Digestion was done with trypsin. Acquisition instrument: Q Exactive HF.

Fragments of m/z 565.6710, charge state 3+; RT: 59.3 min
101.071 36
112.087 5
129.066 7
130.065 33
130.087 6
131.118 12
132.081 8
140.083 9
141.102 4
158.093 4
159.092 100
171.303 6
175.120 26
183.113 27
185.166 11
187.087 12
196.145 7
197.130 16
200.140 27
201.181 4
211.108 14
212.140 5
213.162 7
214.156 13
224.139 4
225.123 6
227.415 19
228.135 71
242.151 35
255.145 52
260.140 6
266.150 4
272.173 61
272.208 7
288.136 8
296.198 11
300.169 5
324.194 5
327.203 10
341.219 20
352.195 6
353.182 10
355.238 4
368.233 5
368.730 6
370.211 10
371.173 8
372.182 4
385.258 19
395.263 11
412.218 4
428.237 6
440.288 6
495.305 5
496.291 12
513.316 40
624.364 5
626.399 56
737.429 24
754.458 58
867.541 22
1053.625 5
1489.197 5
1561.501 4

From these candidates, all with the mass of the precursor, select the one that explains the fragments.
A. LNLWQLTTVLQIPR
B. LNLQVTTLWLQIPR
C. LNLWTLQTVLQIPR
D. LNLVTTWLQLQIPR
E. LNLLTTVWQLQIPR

D; LNLVTTWLQLQIPR.

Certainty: 99%
What each peak is: 101.071 (imm. Q), 112.087 (imm. R-NH3), 158.093 (y1-NH3), 159.092 (imm. W), 175.120 (y1), 185.166 (internal LV-CO), 200.140 (a2), 211.108 (b2-NH3), 213.162 (internal LV), 214.156 (internal LQ-CO), 228.135 (b2), 242.151 (internal LQ), 255.145 (y2-NH3), 260.140 (internal TW-CO), 272.173 (y2), 288.136 (internal TW), 300.169 (internal WL), 324.194 (b3-NH3), 327.203 (internal NLV), 341.219 (b3), 368.233 (y3-NH3), 370.211 (internal QLQ), 385.258 (y3), 440.288 (b4), 495.305 (y4-H2O), 496.291 (y4-NH3), 513.316 (y4), 626.399 (y5), 737.429 (y6-NH3), 754.458 (y6), 867.541 (y7), 1053.625 (y8)